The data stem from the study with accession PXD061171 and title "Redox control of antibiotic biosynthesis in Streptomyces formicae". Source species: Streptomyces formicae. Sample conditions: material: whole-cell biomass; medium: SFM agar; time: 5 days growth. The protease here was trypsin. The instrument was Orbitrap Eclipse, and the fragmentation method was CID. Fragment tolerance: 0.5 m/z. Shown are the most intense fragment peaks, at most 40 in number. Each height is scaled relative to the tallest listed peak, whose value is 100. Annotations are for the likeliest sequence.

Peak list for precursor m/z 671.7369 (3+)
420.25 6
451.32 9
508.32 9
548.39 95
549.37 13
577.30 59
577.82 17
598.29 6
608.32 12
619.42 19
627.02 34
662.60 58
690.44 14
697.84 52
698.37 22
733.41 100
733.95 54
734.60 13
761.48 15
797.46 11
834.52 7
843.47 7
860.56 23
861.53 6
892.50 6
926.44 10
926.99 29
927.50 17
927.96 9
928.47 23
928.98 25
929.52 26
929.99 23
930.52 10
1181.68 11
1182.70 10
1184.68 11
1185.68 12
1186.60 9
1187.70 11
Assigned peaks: 451.32 -> y1, 548.39 -> y2, 619.42 -> y3, 690.44 -> y4, 761.48 -> y5, 860.56 -> y6, 797.46 -> y9^2+, 420.25 -> b1, 577.30 -> b4^2+, 627.02 -> b5^2+, 662.60 -> b6^2+, 697.84 -> b7^2+, 733.41 -> b8^2+, 843.47 -> y6-NH3, 834.52 -> b2-H2O, 549.37 -> y2 isotope, 861.53 -> y6 isotope
Proposed peptide: [TMTpro]-DK[TMTpro]WDVAAAPK[TMTpro]
ID confidence: 99%
Modified residues: a TMTpro tag on the N-terminus, a TMTpro tag on K2 and a TMTpro tag on K10; Formula: C74[13C]21H152N16[15N]6O24; Mass error: +0.6 ppm; Intensity explained: 59%; Backbone bonds with an ion: 7 of 9; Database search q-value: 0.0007; Source protein: Putative sugar binding secreted protein (KY5_2940, A0A291Q8S2); Residues: 307-316; Protein's organism: Streptomyces formicae; Observed mass: 2012.189 Da; Residues whose order the peaks leave open: K2-D4